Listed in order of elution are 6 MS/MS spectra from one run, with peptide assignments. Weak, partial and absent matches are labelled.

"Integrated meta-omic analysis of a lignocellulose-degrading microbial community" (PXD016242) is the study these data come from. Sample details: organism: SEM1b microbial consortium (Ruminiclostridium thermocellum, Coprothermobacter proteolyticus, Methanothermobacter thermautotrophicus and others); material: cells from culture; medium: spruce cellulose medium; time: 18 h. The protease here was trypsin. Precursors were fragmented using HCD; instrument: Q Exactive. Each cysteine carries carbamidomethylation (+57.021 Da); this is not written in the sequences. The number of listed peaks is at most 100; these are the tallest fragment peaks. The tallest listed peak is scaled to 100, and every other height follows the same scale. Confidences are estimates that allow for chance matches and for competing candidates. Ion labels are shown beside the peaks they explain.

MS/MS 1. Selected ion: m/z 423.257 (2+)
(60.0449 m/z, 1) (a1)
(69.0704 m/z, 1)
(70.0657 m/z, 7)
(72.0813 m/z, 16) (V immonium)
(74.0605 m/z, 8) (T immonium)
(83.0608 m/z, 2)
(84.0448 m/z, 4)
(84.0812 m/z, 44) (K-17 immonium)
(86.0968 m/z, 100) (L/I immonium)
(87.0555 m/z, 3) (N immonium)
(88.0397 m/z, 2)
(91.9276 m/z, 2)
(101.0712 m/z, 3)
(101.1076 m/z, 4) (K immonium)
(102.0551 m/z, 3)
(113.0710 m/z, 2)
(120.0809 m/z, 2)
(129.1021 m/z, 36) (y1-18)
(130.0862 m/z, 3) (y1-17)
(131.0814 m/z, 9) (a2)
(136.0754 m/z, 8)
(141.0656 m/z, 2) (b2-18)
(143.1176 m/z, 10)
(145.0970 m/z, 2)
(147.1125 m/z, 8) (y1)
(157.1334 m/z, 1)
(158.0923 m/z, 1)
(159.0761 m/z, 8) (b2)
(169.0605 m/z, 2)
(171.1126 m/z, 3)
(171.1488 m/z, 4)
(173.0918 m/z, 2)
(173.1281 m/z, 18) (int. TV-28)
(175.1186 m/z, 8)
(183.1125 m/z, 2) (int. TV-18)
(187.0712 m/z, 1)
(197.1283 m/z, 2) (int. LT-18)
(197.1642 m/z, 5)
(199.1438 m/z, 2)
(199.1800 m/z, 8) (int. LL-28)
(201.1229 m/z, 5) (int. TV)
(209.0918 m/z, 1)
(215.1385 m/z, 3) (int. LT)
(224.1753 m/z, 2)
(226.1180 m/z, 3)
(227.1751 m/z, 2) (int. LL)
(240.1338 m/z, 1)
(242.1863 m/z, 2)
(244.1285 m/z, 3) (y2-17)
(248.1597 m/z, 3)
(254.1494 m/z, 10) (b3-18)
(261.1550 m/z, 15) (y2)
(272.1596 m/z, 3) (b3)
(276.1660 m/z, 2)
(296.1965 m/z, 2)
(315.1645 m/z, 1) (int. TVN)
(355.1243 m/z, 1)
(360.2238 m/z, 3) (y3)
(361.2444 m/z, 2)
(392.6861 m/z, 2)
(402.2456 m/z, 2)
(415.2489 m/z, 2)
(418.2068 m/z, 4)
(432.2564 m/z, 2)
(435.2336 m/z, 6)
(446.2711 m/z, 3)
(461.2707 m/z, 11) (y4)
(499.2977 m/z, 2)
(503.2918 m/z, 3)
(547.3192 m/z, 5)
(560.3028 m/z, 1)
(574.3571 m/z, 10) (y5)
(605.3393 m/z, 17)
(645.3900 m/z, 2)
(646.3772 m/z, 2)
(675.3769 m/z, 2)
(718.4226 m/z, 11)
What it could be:
  SALLTVNK: fairly confident, 90%
Theoretical neutral mass: 844.5018 Da | Explained intensity: 68% | Species: Thermoclostridium stercorarium

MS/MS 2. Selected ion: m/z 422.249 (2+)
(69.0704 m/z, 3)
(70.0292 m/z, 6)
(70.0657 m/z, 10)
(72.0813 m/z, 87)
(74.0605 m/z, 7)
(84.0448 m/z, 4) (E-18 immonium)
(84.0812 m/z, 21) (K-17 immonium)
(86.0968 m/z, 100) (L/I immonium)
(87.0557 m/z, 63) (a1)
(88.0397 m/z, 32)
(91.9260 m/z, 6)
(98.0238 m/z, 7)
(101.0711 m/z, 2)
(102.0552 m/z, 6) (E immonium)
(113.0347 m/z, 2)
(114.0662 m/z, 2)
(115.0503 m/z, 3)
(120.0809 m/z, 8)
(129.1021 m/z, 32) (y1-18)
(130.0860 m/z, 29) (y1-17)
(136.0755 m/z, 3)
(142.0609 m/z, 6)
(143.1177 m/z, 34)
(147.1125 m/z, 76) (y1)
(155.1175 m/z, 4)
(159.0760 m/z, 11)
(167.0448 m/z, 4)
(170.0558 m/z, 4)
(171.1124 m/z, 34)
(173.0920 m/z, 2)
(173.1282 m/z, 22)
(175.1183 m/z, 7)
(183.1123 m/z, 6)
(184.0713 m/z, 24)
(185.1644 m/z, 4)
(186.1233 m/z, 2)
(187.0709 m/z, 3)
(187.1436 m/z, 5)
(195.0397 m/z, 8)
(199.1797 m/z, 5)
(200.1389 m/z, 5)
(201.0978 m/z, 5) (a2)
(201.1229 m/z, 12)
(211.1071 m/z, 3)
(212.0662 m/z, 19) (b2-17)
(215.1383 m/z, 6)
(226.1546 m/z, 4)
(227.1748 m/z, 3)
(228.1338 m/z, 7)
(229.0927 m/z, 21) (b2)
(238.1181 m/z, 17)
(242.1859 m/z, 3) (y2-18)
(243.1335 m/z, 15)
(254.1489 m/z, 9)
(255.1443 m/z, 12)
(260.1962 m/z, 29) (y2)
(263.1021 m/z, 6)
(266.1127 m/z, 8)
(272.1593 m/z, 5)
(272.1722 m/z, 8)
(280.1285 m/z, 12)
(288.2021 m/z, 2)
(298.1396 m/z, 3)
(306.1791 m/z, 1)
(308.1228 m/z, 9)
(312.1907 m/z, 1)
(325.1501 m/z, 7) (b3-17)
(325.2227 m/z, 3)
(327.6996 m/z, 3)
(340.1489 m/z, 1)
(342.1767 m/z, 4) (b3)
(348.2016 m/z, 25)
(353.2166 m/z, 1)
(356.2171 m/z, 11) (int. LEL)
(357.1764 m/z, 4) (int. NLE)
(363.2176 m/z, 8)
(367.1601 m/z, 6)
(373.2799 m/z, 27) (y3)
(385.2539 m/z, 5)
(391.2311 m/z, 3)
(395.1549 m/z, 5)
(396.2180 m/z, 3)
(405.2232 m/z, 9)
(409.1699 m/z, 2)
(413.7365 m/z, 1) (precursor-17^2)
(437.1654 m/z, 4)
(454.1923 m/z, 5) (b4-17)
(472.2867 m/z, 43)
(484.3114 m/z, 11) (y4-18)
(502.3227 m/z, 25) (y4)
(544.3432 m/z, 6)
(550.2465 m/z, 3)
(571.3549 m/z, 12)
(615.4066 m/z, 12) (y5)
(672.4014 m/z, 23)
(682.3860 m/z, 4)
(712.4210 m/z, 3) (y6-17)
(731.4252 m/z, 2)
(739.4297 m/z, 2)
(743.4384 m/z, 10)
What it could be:
  NNLELLK: fairly confident, 90%
Theoretical neutral mass: 842.4862 Da | Explained intensity: 43%
Looks chimeric with: VATVSLPR [z=2] - 171.1124 is b2, 175.1183 is y1, 272.1593 is b3, 272.1722 is y2, 385.2539 is y3, 472.2867 is y4, 571.3549 is y5, 672.4014 is y6, 743.4384 is y7

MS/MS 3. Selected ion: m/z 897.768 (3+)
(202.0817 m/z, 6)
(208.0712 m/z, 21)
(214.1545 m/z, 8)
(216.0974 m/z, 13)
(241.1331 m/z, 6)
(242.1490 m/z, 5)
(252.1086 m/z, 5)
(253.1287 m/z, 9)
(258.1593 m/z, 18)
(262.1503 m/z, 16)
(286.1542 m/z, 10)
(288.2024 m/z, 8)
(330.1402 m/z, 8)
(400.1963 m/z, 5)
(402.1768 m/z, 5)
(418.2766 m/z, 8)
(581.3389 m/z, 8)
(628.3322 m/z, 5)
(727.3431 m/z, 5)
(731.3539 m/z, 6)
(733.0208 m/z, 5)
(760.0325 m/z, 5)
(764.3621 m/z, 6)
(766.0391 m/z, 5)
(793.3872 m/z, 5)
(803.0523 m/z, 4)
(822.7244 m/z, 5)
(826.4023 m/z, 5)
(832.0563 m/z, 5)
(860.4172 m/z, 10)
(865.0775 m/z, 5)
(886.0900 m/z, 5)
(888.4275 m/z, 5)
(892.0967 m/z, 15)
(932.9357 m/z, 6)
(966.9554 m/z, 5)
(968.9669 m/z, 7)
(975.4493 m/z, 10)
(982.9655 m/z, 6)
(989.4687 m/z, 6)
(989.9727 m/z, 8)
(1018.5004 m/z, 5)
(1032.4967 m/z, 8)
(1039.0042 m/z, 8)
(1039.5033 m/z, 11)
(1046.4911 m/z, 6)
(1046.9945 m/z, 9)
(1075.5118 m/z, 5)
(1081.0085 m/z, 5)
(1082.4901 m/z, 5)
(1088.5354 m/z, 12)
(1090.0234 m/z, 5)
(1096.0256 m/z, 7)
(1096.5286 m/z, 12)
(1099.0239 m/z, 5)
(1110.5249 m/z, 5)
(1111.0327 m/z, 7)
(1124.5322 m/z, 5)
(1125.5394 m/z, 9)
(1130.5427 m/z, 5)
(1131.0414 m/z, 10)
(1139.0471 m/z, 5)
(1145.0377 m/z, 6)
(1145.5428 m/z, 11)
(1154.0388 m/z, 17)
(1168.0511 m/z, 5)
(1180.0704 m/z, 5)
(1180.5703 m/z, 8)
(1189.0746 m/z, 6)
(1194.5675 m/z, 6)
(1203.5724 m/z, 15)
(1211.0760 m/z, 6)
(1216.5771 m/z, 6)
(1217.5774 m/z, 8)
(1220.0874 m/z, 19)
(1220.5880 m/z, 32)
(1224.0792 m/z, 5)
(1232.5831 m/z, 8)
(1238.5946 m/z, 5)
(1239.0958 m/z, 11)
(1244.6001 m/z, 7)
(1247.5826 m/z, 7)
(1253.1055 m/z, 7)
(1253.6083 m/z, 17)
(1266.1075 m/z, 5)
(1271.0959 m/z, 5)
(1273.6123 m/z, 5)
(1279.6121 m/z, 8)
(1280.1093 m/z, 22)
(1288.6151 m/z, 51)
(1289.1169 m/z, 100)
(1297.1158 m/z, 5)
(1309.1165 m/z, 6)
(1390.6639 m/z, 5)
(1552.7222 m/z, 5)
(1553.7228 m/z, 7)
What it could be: unassigned

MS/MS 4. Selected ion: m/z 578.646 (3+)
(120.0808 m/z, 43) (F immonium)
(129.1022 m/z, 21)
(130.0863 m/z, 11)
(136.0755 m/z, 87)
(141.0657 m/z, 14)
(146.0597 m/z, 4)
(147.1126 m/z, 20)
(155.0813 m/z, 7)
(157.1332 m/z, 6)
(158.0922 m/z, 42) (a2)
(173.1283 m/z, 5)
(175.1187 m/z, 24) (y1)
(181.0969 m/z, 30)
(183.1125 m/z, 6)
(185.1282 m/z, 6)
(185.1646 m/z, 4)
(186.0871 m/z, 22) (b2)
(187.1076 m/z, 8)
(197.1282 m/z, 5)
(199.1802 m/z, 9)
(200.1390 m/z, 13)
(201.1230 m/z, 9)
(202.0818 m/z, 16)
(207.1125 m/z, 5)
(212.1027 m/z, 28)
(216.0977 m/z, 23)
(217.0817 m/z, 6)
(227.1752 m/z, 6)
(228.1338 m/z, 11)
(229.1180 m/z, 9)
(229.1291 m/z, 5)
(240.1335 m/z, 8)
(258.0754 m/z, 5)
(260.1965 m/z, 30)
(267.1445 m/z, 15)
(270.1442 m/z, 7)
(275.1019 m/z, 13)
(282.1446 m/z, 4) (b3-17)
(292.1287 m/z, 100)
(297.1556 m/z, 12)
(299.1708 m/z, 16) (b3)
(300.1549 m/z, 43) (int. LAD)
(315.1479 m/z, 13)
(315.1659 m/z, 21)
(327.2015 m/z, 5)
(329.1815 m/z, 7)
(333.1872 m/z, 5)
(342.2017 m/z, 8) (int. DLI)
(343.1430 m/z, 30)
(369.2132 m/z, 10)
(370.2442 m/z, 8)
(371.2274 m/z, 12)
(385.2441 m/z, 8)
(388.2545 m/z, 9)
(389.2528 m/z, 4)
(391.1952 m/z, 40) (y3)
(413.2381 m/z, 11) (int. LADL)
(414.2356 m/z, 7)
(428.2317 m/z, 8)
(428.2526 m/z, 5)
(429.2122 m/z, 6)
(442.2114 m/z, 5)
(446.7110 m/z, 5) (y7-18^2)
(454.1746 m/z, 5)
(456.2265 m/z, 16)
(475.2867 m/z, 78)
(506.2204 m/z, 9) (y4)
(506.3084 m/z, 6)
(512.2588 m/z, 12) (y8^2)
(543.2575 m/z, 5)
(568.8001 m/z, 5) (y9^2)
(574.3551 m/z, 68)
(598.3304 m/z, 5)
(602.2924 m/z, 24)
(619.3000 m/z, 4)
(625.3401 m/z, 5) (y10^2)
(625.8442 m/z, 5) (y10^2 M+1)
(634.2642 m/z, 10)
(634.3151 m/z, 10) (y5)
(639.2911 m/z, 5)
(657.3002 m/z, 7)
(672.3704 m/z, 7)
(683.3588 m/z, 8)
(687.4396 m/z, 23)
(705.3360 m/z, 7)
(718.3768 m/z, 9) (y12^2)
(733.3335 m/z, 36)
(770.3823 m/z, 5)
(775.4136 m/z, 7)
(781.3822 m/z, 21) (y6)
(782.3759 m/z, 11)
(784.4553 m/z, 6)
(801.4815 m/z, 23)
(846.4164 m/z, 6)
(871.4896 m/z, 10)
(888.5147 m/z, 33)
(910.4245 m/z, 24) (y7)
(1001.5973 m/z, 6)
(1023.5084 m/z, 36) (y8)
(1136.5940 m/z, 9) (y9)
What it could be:
  NALADLILEFKDTDR: fairly confident, 90%
Theoretical neutral mass: 1732.8996 Da | Explained intensity: 26% | Species: Methanothermobacter thermautotrophicus
Looks chimeric with: YQVPGGMLSNLVSQLK [z=3] - 147.1126 is y1, 260.1965 is y2, 292.1287 is b2, 388.2545 is y3, 475.2867 is y4, 574.3551 is y5, 602.2924 is b6, 687.4396 is y6, 733.3335 is b7, 801.4815 is y7, 846.4164 is b8, 888.5147 is y8, 1001.5973 is y9

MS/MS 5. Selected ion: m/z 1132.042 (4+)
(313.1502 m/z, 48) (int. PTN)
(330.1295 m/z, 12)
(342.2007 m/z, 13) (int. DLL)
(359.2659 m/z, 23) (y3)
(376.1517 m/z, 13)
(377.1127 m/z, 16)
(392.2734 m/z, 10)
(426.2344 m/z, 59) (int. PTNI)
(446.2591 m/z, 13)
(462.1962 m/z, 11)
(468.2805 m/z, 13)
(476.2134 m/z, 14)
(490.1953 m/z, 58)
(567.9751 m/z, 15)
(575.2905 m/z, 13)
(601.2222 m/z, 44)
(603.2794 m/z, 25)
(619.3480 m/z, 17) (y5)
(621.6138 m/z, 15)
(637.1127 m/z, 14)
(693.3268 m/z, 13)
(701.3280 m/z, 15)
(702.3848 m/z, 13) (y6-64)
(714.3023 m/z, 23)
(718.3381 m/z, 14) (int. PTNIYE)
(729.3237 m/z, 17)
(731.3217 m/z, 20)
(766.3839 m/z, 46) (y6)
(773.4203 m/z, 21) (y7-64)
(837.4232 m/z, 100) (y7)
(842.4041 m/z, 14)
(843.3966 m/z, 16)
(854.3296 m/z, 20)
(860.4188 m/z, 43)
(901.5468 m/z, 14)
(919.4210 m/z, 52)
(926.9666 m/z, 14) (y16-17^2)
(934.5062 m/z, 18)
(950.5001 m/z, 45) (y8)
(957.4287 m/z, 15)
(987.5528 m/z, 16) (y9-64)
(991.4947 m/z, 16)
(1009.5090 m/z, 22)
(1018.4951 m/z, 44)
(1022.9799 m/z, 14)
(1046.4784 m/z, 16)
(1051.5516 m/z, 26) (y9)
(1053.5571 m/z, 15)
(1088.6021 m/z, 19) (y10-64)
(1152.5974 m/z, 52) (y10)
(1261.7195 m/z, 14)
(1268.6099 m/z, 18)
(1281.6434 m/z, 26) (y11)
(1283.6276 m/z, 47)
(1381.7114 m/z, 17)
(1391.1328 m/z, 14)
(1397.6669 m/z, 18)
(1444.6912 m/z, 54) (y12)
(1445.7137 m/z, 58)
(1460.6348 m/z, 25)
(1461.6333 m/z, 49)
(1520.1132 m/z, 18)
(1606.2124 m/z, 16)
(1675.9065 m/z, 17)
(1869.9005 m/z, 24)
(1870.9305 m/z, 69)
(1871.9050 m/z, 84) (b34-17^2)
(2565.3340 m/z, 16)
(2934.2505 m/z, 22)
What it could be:
  IHDMLGSIDANQGDLLLGWDTDQFPTNIYETTLAM(ox)MEVIK: fairly confident, 85%
Theoretical neutral mass: 4524.1539 Da | Explained intensity: 38% | Species: Thermoclostridium stercorarium

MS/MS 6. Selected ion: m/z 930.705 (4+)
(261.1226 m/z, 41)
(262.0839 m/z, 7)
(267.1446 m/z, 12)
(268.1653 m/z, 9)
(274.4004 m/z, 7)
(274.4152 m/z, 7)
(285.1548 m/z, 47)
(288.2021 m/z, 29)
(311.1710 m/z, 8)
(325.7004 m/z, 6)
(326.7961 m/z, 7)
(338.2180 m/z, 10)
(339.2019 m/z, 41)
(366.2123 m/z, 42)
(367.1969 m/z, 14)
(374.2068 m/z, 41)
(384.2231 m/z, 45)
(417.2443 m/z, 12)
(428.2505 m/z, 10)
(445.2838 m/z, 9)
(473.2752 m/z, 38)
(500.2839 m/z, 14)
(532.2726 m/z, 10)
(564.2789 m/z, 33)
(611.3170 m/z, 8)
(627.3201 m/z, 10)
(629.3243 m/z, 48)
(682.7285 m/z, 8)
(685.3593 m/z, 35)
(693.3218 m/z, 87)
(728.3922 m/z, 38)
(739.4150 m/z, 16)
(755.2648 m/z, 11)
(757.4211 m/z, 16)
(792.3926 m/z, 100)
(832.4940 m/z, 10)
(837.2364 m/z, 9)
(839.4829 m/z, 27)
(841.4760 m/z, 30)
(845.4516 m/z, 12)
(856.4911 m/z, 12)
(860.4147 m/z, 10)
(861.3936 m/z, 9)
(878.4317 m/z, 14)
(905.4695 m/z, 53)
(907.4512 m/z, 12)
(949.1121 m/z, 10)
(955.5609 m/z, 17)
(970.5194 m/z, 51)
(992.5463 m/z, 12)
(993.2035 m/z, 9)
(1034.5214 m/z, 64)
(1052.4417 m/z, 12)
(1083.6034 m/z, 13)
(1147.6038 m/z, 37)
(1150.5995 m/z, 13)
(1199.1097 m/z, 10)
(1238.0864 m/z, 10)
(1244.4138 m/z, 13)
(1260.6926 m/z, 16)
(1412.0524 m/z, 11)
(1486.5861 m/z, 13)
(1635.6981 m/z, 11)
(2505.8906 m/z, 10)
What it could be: no peptide assigned